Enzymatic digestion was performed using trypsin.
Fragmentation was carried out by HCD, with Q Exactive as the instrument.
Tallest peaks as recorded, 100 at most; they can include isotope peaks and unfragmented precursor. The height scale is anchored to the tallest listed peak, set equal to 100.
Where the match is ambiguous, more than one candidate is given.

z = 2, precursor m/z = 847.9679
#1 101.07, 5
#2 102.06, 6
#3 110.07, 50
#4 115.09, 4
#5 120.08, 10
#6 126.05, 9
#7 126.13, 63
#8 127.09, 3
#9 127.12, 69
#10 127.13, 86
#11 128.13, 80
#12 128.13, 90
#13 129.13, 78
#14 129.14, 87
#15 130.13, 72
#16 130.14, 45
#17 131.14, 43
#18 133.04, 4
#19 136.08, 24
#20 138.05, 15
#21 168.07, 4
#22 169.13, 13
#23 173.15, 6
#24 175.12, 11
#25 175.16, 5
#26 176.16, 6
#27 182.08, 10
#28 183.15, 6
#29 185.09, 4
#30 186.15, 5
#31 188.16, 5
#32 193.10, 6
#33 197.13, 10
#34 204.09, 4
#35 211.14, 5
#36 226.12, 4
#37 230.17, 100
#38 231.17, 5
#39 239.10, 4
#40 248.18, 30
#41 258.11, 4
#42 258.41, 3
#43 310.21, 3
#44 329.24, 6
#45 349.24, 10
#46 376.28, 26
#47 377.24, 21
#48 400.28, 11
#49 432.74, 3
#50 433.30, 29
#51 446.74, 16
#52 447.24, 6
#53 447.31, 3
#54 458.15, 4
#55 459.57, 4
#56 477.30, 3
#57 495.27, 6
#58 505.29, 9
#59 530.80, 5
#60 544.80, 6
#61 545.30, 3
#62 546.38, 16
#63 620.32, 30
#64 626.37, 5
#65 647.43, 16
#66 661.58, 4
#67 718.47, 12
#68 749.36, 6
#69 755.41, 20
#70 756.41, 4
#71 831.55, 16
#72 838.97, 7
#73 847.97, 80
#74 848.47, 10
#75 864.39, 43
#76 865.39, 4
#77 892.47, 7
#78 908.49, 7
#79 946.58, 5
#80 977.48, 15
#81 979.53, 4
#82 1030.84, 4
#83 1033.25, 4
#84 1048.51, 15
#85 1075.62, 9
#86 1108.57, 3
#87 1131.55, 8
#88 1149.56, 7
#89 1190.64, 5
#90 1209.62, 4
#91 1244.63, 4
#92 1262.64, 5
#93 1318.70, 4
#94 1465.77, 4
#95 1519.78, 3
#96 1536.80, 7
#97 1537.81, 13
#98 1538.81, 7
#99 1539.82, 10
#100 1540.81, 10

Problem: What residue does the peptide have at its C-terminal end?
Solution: Lysine [K].

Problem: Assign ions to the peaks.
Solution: immonium Q 101.07, immonium E 102.06, immonium F 120.08, reporter 126.13, reporter 127.12, reporter 127.13, reporter 128.13, reporter 128.13, reporter 129.13, reporter 129.14, reporter 130.13, reporter 130.14, reporter 131.14, whole tag 230.17, whole tag 13C 231.17, a1 349.24, y1 376.28, b1 377.24, y2 433.30, a2 477.30, b2 505.29, y3 546.38, b3 620.32, y4 647.43, y5 718.47, b4 749.36, y6 831.55, prec-H2O^2+ 838.97, prec^2+ 847.97, prec^2+ 13C 848.47, b5 864.39, b5 13C 865.39, y7 946.58, b6 977.48, b7 1048.51, y8 1075.62, b8-H2O 1131.55, b8 1149.56, y9 1190.64, b9-H2O 1244.63, b9 1262.64, y10 1318.70

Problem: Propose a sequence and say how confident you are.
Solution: {"[+229.1629]-FQDEDLATLGK[+229.1629]": "very high, 99%"}

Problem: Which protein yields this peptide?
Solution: Polyamine deacetylase HDAC10 (Hdac10, Q6P3E7), residues 450 to 460.

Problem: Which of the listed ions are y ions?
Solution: y1, y2, y3, y4, y5, y6, y7, y8, y9 and y10.

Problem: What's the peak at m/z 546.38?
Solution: m/z 546.38, ion y3, the last 3 residues (LGK), charge 1+.

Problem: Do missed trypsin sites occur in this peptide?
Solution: Missed cleavages: none.